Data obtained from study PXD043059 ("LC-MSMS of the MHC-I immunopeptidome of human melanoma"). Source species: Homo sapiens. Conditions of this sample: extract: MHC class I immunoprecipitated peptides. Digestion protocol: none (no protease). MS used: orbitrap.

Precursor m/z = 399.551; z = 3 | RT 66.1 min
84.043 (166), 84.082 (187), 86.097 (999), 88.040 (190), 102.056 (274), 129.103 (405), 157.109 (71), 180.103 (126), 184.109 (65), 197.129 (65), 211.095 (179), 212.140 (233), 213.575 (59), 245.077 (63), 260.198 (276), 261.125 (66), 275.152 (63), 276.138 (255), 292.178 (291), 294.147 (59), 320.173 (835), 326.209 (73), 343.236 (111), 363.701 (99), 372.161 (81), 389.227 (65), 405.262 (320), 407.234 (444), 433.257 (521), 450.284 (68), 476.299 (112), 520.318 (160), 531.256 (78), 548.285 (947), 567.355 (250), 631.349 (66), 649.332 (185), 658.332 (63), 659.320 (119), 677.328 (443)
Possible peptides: {"RYLDELM[Oxidation]KL": "99%"}
Mods: oxidation on M7 | Elemental formula: C53H89N13O16S | Calculated mass: 1195.6271 Da | Share of listed intensity explained: 75% | Bond coverage: 6 of 8 | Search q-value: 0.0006 | Protein: Ras GTPase-activating-like protein IQGAP1 (IQGAP1, P46940) | Protein's organism: Homo sapiens
Assigned peaks:
84.043 166 ?
84.082 187 immonium K-NH3
86.097 999 immonium L/I
88.040 190 immonium D
102.056 274 immonium E
129.103 405 ?
157.109 71 ?
180.103 126 ?
184.109 65 ?
197.129 65 ?
211.095 179 ?
212.140 233 ?
213.575 59 ?
245.077 63 int. DE
260.198 276 y2
261.125 66 int. LM[Oxidation]
275.152 63 ?
276.138 255 int. M[Oxidation]K
292.178 291 a2
294.147 59 ?
320.173 835 b2
326.209 73 ?
343.236 111 y3-CH4SO
363.701 99 ?
372.161 81 ?
389.227 65 ?
405.262 320 a3
407.234 444 y3
433.257 521 b3
450.284 68 ?
476.299 112 ?
520.318 160 y4
531.256 78 b4-NH3
548.285 947 b4
567.355 250 ?
631.349 66 y5-H2O
649.332 185 a5
658.332 63 ?
659.320 119 b5-H2O
677.328 443 b5